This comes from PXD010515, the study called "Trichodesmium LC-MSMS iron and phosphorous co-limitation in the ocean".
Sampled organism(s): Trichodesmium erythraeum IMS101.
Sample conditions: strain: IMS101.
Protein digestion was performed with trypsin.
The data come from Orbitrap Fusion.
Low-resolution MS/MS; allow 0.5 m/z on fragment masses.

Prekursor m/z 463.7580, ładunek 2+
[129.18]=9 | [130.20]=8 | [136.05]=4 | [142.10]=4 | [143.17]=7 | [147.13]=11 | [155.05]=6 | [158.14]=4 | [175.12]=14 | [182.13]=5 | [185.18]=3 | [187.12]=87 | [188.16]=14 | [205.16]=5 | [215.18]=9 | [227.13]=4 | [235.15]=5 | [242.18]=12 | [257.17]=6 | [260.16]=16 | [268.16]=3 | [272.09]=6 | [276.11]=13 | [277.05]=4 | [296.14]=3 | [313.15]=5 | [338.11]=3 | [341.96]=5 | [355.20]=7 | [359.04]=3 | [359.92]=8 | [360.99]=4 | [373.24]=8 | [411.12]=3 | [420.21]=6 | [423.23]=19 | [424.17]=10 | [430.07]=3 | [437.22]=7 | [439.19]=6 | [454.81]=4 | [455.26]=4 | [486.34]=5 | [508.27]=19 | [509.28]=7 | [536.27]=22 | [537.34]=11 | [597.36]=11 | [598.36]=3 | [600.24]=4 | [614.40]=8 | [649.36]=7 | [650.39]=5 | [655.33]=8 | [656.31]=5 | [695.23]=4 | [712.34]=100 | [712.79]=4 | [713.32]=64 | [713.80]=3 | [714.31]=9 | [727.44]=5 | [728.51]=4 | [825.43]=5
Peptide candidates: {"TLGFAYVR": 0.99}
Elemental formula: C44H67N11O11
Calculated monoisotopic mass: 925.5022 Da
Error: -0.8 ppm
Taxon: Trichodesmium erythraeum
Precursor neutral mass: 925.501 Da
Assigned peaks:
m/z 175.12: y(1)
m/z 437.22: y(3)
m/z 508.27: y(4)
m/z 655.33: y(5)
m/z 712.34: y(6)
m/z 825.43: y(7)
m/z 215.18: b(2)
m/z 272.09: b(3)
m/z 158.14: y(1)-NH3
m/z 257.17: y(2)-NH3
m/z 420.21: y(3)-NH3
m/z 187.12: a(2)
m/z 136.05: immonium Y
m/z 509.28: y(4) isotope